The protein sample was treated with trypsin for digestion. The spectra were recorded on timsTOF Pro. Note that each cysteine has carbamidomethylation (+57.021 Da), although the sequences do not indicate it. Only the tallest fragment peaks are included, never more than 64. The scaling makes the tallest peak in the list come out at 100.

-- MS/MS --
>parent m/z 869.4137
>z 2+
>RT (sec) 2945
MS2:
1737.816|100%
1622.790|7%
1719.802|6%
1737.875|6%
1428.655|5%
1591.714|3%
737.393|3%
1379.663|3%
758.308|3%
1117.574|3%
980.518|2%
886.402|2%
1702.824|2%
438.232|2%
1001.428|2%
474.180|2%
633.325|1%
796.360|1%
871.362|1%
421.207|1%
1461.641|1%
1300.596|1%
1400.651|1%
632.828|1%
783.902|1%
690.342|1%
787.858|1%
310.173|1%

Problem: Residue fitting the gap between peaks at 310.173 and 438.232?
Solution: Here the gap is 128.059, a match for glutamine (Q) with its residue mass of 128.059.

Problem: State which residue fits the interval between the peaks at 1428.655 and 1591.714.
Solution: The difference is 163.059, which corresponds to tyrosine (Y), residue mass 163.063.

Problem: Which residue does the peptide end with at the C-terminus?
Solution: K, lysine.

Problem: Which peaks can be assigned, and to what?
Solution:
y2 310.173
y3-17 421.207
y3 438.232
b5 474.180
y9(2+) 632.828
y9(2+)+i 633.325
y10(2+) 690.342
y5 737.393
b7 758.308
b13-17(2+) 787.858
b13(2+) 796.360
b8 886.402
y7 980.518
b9 1001.428
y8 1117.574
b11 1300.596
y10 1379.663
a12 1400.651
b12 1428.655
b13 1591.714
y13 1622.790
parent 1737.816

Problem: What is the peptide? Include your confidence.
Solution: {"DGSVDFHKDWIQYK": "99%"}

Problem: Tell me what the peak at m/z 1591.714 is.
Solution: It is b13 at m/z 1591.714: the first 13 residues (DGSVDFHKDWIQY), charge 1+.

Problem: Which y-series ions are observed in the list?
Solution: y2, y3, y5, y7, y8, y9, y10 and y13.

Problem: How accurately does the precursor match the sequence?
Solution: The mass error is -1.7 ppm, as the calculated m/z is 869.4152.